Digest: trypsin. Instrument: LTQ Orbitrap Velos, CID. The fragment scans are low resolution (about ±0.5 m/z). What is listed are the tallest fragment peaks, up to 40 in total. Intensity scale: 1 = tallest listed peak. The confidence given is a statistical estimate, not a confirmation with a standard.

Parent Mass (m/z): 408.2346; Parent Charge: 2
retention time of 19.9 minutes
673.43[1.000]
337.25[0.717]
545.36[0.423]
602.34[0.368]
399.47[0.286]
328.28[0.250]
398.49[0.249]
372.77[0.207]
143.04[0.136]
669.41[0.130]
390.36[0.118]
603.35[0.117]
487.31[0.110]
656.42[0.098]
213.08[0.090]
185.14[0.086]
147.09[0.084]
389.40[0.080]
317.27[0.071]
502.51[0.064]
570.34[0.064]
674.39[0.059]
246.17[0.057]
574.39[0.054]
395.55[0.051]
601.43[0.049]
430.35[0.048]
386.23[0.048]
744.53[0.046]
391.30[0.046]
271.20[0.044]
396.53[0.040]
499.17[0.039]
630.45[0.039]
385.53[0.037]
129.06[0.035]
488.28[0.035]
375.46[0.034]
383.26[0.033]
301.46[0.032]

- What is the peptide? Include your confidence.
  - AAQDLAVK (0.99)

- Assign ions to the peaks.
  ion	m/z
y_1-H2O	129.06
b_2	143.04
y_1	147.09
y_2	246.17
b_3	271.20
y_3	317.27
y_6-H2O(2+)	328.28
y_6(2+)	337.25
y_7(2+)	372.77
b_4	386.23
parent-H2O(2+)	399.47
y_4	430.35
b_5	499.17
y_5	545.36
b_6	570.34
y_6-NH3	656.42
b_7	669.41
y_6	673.43
y_6 isotope	674.39
y_7	744.53

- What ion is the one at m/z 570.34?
  Ion b_6 is the peak at m/z 570.34: the first 6 residues (AAQDLA), charge 1+.

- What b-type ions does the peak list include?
  b2, b3, b4, b5, b6 and b7.